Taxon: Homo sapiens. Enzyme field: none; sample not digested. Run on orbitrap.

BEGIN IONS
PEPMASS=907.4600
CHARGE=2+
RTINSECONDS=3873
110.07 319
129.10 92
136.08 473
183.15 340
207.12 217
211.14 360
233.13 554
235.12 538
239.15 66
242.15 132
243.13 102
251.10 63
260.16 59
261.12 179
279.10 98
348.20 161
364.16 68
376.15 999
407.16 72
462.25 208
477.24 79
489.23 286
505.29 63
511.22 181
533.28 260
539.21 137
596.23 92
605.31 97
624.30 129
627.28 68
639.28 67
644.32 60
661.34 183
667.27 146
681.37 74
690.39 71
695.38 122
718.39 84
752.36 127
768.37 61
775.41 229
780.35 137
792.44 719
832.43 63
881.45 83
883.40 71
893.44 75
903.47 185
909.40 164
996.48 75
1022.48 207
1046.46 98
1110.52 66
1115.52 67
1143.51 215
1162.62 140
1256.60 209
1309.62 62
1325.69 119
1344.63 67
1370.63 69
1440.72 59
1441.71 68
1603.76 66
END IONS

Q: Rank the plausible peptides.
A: LPYDYGALEPHINAQI
Estimated confidence: high, 99%

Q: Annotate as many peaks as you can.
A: 110.07: imm(H), 136.08: imm(Y), 183.15: a2, 211.14: b2, 242.15: y2-18, 243.13: y2-17, 260.16: y2, 348.20: int. PHI, 364.16: int. EPH, 376.15: int. PYD, 407.16: int. DYGA, 462.25: int. PHIN, 477.24: int. LEPH, 489.23: b4, 533.28: int. PHINA, 539.21: int. PYDY, 596.23: int. PYDYG, 661.34: int. PHINAQ, 667.27: int. PYDYGA, 695.38: y6, 752.36: a7, 775.41: y7-17, 780.35: b7, 792.44: y7, 893.44: b8, 903.47: y8-18, 1022.48: b9, 1162.62: y11, 1256.60: b11, 1325.69: y12, 1440.72: y13, 1441.71: y13+i, 1603.76: y14

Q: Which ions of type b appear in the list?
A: b2, b4, b7, b8, b9 and b11.

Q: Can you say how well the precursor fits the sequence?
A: The m/z should be 907.4596 in theory, so the error is +0.4 ppm.